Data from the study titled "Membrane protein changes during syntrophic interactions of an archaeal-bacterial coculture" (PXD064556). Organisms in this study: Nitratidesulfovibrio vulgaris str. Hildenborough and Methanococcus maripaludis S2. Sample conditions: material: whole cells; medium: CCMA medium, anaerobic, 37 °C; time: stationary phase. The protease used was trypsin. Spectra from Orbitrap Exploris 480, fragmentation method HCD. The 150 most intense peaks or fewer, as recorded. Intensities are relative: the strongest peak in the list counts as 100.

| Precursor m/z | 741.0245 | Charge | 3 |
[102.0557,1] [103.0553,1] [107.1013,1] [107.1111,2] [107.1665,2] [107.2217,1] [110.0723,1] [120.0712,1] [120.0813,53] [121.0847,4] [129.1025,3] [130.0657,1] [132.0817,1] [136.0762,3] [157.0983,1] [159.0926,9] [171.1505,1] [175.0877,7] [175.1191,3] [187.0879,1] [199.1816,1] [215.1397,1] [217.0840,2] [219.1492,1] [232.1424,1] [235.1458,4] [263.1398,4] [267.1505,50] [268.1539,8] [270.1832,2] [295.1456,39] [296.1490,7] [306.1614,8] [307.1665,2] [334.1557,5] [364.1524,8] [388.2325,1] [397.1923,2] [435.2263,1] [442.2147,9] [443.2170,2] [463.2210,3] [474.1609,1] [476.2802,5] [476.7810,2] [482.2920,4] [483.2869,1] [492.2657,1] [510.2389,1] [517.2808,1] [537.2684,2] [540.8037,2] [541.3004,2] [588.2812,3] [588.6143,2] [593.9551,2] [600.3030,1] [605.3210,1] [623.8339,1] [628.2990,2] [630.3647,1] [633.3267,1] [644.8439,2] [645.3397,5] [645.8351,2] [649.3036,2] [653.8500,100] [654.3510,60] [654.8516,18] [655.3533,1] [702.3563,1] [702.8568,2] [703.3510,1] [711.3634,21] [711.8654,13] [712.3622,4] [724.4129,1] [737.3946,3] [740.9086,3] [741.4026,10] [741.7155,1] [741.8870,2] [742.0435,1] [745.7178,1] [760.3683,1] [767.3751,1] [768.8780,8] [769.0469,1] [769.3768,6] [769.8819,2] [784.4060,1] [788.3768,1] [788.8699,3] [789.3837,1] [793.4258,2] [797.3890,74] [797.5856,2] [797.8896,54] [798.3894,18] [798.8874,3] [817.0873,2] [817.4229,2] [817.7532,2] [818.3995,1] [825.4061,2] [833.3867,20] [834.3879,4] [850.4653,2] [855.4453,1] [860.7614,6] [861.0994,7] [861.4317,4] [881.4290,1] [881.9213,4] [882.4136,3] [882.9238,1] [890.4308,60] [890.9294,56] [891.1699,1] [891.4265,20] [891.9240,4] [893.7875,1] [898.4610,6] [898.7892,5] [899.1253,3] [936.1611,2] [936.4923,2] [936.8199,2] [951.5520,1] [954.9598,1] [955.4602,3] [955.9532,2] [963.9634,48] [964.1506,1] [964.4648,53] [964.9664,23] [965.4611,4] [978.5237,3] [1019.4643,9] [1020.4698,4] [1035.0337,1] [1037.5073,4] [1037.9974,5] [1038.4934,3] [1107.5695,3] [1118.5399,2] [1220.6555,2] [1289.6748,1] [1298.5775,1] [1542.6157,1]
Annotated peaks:
175.12  y1 +R
232.14  y2 +G
724.41  y6
951.55  y8 +AR
476.28  y8++
540.80  y9++ +E
605.32  y10++ +E
653.85  y11++ +P
711.36  y12++ +D
768.88  y13++ +D
797.39  y14++ +G
890.43  y15++ +W
593.96  y15+++
963.96  y16++ +F
1037.51  y17++ +F
295.15  b2 +FF
442.21  b3 +F
628.30  b4 +W
1289.67  y11-NH3
644.84  y11-H2O++
645.34  y11-NH3++
702.36  y12-H2O++
702.86  y12-NH3++
760.37  y13-NH3++
788.38  y14-H2O++
788.87  y14-NH3++
881.43  y15-H2O++
881.92  y15-NH3++
954.96  y16-H2O++
267.15  a2
600.30  a4
334.16  int FW
474.16  int WGDD
102.06  immonium E
110.07  immonium H
120.08  immonium F
159.09  immonium W
121.08  immonium F isotope
268.15  a2 isotope
296.15  b2 isotope
443.22  b3 isotope
476.78  y8++ isotope
541.30  y9++ isotope
654.35  y11++ isotope
654.85  y11++ 2nd isotope
655.35  y11++ 3rd isotope
711.87  y12++ isotope
712.36  y12++ 2nd isotope
769.38  y13++ isotope
769.88  y13++ 2nd isotope
797.89  y14++ isotope
798.39  y14++ 2nd isotope
798.89  y14++ 3rd isotope
890.93  y15++ isotope
891.43  y15++ 2nd isotope
891.92  y15++ 3rd isotope
964.46  y16++ isotope
964.97  y16++ 2nd isotope
965.46  y16++ 3rd isotope
Top candidate: FFFWGDDPEEARLEHIGR
Assignment confidence: 99%
PTMs: none
Chemical formula: C103H141N27O29
Monoisotopic mass: 2220.0389 Da
Error: +5.8 ppm
Matched intensity: 79%
Backbone bonds with an ion: 13 of 17
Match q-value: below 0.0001
From protein: Peptidase, M16 family (DVU_0941, Q72DI8)
Residues: 219-236
Species: Nitratidesulfovibrio vulgaris
Residues whose order the peaks leave open: A11-R12, L13-I16
Likely co-fragmented peptide: TDFVWPEDVSMR/2 at m/z 741.34, with b2 217.08, y2 306.16, b3 364.15, b4 463.22, y4 492.27, b5 649.30, y7 833.39, y8 1019.46, y9 1118.54